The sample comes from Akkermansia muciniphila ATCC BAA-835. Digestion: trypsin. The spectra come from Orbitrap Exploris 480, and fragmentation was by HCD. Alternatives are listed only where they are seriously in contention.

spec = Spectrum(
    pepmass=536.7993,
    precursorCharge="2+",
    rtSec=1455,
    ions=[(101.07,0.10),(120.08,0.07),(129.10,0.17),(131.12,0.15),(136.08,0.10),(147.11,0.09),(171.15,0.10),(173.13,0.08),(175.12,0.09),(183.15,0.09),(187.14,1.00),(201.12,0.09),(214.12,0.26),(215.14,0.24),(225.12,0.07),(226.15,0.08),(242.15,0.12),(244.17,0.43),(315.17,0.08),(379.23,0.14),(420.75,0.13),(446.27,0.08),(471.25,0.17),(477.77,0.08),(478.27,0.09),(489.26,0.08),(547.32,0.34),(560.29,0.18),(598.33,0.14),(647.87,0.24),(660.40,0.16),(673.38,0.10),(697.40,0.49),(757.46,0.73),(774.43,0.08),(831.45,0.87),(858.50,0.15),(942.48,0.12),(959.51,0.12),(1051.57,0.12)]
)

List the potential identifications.
IQGTLAQWR (almost certain)

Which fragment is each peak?
m/z 101.07: immonium Q
m/z 175.12: y1
m/z 225.12: b2-NH3
m/z 242.15: b2
m/z 471.25: y8-H2O++
m/z 489.26: y3
m/z 560.29: y4
m/z 673.38: y5
m/z 774.43: y6
m/z 831.45: y7
m/z 942.48: y8-NH3
m/z 959.51: y8

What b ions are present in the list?
b2.

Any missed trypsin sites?
Zero.

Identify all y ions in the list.
y1, y3, y4, y5, y6, y7 and y8.

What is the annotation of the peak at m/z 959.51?
m/z 959.51 is y8: the last 8 residues (QGTLAQWR), charge 1+.